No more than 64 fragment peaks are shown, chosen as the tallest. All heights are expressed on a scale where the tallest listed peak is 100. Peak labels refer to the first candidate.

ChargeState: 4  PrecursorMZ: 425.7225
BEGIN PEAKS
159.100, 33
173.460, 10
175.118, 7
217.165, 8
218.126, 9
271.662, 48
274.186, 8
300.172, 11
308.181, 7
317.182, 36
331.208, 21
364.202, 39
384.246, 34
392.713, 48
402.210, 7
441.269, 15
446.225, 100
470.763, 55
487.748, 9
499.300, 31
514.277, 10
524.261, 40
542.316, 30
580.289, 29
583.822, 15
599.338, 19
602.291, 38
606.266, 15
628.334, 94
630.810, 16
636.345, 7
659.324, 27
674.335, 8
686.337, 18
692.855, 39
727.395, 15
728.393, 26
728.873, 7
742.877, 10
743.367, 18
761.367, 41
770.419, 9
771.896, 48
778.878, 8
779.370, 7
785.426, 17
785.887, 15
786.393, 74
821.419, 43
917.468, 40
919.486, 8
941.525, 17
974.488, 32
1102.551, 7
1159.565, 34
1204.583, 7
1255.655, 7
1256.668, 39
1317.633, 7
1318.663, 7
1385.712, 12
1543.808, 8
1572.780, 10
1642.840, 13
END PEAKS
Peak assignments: 175.118 [y1], 159.100 [z1], 384.246 [z3], 441.269 [z4], 542.316 [z5], 271.662 [z5++], 599.338 [z6], 300.172 [z6++], 727.395 [z7], 364.202 [z7++], 392.713 [z8++], 470.763 [z9++], 514.277 [z10++], 1255.655 [z12], 628.334 [z12++], 692.855 [z13++], 785.887 [z15++], 524.261 [z15+++], 317.182 [c3], 446.225 [c4], 674.335 [c6], 761.367 [c7], 917.468 [c8], 974.488 [c9], 487.748 [c9++], 1102.551 [c10], 1159.565 [c11], 580.289 [c11++], 630.810 [c12++], 1317.633 [c13], 659.324 [c13++], 771.896 [c15++], 785.426 [z8+H], 941.525 [z9+H], 1256.668 [z12+H], 1385.712 [z13+H]
Candidate peptides: {"LDAEEVSRGQGTGKPR": 0.99}
Calculated mass: 1698.8649 Da; Bond coverage: 12 of 15; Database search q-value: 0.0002; Neutral mass: 1698.861 Da

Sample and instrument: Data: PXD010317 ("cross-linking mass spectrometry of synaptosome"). The origin of the sample is Mus musculus. Recorded for this sample: run type: fraction series; strain: C57BL/6; material: hippocampus; extract: synaptosome fraction; treatment: DSSO cross-linking; fraction: SCX fraction 18. Protein cleavage by trypsin. How were the spectra acquired? On LTQ Orbitrap Elite, using ETD.